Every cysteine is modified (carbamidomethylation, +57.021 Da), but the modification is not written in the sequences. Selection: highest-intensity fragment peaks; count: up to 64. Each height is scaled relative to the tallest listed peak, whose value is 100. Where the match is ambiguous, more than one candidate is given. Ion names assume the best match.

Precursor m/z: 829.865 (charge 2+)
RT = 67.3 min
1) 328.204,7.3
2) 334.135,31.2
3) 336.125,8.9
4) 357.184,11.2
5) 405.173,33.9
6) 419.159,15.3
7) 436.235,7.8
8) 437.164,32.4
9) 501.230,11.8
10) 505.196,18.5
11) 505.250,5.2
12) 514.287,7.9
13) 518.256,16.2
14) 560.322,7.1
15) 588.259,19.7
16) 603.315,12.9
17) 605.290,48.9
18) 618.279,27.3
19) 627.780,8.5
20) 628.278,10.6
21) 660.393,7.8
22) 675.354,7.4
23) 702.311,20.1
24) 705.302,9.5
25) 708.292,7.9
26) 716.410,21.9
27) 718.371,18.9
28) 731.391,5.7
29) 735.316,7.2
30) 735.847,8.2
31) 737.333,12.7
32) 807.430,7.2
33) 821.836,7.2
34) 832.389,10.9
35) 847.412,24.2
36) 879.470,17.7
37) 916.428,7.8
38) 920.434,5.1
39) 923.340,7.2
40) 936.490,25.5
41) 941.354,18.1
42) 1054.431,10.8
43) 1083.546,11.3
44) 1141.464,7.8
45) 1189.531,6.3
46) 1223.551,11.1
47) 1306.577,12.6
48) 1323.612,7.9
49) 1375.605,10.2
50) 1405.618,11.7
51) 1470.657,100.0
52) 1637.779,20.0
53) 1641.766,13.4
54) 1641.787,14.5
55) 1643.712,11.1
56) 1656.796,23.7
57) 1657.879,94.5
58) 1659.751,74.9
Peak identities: [(334.135, "y_3 +SNN"), (405.173, "y_4 +A"), (518.256, "y_5 +L"), (605.290, "y_6 +S"), (718.371, "y_7 +I"), (847.412, "y_8 +E"), (1323.612, "y_12"), (336.125, "b_3 +DGY"), (437.164, "b_4 +T"), (941.354, "b_8"), (1054.431, "b_9 +I"), (1141.464, "b_10 +S"), (501.230, "y_5-NH3"), (588.259, "y_6-NH3"), (1306.577, "y_12-NH3"), (419.159, "b_4-H2O"), (923.340, "b_8-H2O"), (618.279, "internal-PDYEI"), (705.302, "internal-PDYEIS")]
Possible identities:
#1 DGYTPDYEISLASNN - very high, 99%
Modifications: none
Intensity explained: 35%
Order not shown by the fragments: D1-Y3, P5-Y7, S13-N15

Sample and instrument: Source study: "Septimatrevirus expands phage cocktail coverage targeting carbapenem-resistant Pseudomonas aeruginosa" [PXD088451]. Digestion of the proteins employed trypsin. These spectra were measured on timsTOF HT.